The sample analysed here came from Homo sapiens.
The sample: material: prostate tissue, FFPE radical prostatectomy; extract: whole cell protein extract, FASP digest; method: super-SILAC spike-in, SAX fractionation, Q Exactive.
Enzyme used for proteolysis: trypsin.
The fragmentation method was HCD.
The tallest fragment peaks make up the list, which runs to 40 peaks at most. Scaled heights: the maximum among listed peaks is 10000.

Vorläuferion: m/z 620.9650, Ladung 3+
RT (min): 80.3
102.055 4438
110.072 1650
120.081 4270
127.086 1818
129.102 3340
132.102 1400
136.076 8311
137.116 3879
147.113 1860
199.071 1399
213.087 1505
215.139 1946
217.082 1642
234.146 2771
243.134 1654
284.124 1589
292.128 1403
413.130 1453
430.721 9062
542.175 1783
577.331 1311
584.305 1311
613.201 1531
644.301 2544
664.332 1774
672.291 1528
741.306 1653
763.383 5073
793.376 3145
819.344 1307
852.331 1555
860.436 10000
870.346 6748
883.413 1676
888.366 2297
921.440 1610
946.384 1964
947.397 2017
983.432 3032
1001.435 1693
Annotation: 102.055: a1, 129.102: y1-18, 147.113: y1, 215.139: int. TL, 217.082: a2, 234.146: y2, 243.134: int. EL, 284.124: int. PGE, 413.130: b4-18, 430.721: y8^2+, 542.175: b5-18, 741.306: b7-18, 763.383: y7, 860.436: y8, 870.346: b8-18, 888.366: b8, 983.432: b9-18, 1001.435: b9
Suggested sequence: EN(deam)GEEAKELPGETLESK
Estimated probability: 90%
Mods: deamidation on N2; Elemental formula: C77H125N19O34; Mass error: +5.1 ppm; Backbone bonds with an ion: 5 of 16; Measured neutral mass: 1859.873 Da